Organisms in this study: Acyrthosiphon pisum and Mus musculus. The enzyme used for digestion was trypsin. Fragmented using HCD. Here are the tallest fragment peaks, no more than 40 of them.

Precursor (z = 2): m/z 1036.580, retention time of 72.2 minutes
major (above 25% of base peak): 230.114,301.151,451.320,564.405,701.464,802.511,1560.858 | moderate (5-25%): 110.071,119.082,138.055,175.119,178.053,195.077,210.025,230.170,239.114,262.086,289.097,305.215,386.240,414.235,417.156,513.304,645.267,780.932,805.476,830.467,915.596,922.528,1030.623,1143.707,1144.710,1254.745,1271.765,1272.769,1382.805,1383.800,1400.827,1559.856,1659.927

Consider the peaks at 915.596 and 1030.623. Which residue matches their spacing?
Gap: 115.027 | Match: aspartate (D) | Residue mass: 115.027

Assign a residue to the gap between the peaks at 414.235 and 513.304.
The distance between the peaks is 99.069, which fits the residue mass of valine (V), 99.068.

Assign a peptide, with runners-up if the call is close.
TQAIVC(cam)QQLDLTHLK(tmtpro)
Confidence: 99%

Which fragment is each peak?
y1: 451.320
y2: 564.405
y3: 701.464
y4: 802.511
y5: 915.596
y6: 1030.623
y7: 1143.707
y8: 1271.765
y10: 1559.856
b2: 230.114
b3: 301.151
b4: 414.235
b5: 513.304
y8-NH3: 1254.745
y9-NH3: 1382.805
a4: 386.240
int TH: 239.114
int C(cam)Q: 289.097
int C(cam)QQ: 417.156
Imm-H: 110.071
whole tag: 305.215
y7 isotope: 1144.710
y9-NH3 isotope: 1383.800

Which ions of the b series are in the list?
b2, b3, b4 and b5.

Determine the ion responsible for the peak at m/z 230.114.
m/z 230.114 is assigned as b2, that is, the first 2 residues (TQ), charge 1+.

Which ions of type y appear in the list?
y1, y2, y3, y4, y5, y6, y7, y8 and y10.